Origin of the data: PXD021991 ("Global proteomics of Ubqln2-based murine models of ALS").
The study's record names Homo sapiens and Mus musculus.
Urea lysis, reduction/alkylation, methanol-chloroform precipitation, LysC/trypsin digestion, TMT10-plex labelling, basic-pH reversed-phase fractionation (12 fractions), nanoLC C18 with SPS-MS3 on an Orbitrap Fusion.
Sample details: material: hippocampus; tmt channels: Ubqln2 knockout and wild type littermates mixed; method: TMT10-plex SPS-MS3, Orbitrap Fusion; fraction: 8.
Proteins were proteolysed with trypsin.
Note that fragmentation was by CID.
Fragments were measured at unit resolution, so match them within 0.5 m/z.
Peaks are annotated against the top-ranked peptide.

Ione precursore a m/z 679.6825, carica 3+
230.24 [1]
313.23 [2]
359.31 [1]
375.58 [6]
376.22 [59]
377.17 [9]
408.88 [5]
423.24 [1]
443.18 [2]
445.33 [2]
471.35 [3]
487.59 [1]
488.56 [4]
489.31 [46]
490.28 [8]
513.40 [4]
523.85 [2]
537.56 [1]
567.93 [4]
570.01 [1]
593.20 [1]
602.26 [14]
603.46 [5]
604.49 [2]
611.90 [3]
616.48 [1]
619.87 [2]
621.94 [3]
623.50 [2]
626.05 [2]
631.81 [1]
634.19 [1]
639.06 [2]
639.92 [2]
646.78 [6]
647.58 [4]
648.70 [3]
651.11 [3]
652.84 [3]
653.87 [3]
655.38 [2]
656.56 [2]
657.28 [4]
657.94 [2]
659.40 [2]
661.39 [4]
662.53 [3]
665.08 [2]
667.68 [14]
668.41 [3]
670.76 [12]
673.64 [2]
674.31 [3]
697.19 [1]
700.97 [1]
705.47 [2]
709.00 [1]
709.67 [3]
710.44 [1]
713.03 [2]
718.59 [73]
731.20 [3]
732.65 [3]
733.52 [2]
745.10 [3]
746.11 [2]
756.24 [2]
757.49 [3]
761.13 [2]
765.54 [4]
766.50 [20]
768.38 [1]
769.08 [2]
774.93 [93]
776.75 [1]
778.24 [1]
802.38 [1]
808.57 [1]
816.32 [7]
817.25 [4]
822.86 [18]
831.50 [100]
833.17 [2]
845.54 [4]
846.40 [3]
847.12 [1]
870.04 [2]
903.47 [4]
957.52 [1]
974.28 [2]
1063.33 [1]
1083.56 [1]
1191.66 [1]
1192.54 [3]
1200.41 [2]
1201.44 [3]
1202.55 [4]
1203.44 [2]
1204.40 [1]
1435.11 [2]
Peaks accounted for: y1 = 376.22, y2 = 489.31, y3 = 602.26, y5 = 845.54, y7++ = 567.93, y9++ = 646.78, b2 = 445.33, b6 = 816.32, b7 = 903.47, b9 = 1192.54, b11++ = 718.59, b12++ = 774.93, b13++ = 831.50, y2-H2O = 471.35, b13-H2O++ or b13-NH3++ = 822.86, y1 isotope = 377.17, y2 isotope = 490.28, y3 isotope = 603.46, b6 isotope = 817.25
Candidates:
1. [+229.1629]-TNGDQASC[+57.0215]ENELLK[+229.1629] (0.99)
Calculated mass: 2036.0250 Da | Mass error: +0.3 ppm | Intensity explained: 68% | Backbone bonds with an ion: 8 of 13 | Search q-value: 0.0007 | Precursor neutral mass: 2036.026 Da